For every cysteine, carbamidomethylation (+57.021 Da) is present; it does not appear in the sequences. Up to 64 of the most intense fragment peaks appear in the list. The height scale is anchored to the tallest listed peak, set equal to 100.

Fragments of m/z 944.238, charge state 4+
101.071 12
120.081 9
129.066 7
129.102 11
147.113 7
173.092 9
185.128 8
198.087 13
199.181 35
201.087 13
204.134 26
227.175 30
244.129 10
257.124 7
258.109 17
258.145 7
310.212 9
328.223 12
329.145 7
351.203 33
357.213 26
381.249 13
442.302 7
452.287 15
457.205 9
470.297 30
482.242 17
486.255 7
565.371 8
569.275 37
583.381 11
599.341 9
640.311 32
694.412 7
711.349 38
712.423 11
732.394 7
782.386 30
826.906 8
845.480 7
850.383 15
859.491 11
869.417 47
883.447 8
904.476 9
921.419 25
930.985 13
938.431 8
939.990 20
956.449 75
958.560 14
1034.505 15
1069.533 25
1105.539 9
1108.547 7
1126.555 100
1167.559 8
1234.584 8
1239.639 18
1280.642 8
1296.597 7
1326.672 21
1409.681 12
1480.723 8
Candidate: ILTAALEFVPAHGWTAEAIAEGAQSLGLSSAAASMFGK
Match confidence: firm, 99%
Other contenders: n/a
Molecular formula: C170H265N43O52S
Intensity explained: 84%
Bond coverage: 23 of 37
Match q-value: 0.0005
Neutral mass: 3772.923 Da
Peaks accounted for: 147.113 -> y1 +K, 204.134 -> y2 +G, 351.203 -> y3 +F, 482.242 -> y4 +M, 569.275 -> y5 +S, 640.311 -> y6 +A, 711.349 -> y7 +A, 782.386 -> y8 +A, 869.417 -> y9 +S, 956.449 -> y10 +S, 1069.533 -> y11 +L, 1126.555 -> y12 +G, 1239.639 -> y13 +L, 1326.672 -> y14 +S, 227.175 -> b2 +IL, 328.223 -> b3 +T, 470.297 -> b5 +AA, 583.381 -> b6 +L, 712.423 -> b7 +E, 859.491 -> b8 +F, 958.560 -> b9 +V, 904.476 -> b17++, 939.990 -> b18++ +A, 129.102 -> y1-H2O, 938.431 -> y10-H2O, 1108.547 -> y12-H2O, 310.212 -> b3-H2O, 381.249 -> b4-H2O, 452.287 -> b5-H2O, 565.371 -> b6-H2O, 694.412 -> b7-H2O, 930.985 -> b18-H2O++, 199.181 -> a2, 442.302 -> a5, 129.066 -> int GA, 173.092 -> int TA, 185.128 -> int AL, 201.087 -> int AE, 244.129 -> int TAA, 257.124 -> int GAQ, 258.109 -> int AEG, 258.145 -> int SLG, 329.145 -> int AEGA, 357.213 -> int LTAA, 101.071 -> Imm-Q, 120.081 -> Imm-F

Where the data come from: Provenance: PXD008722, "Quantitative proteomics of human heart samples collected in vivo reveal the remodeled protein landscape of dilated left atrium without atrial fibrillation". Source organism: Homo sapiens. Sample details: material: right atrium biopsy; clinical group: mitral valve regurgitation; fraction: 6. The digestion used trypsin. The fragmentation method was HCD, and the measurements were made on Q Exactive.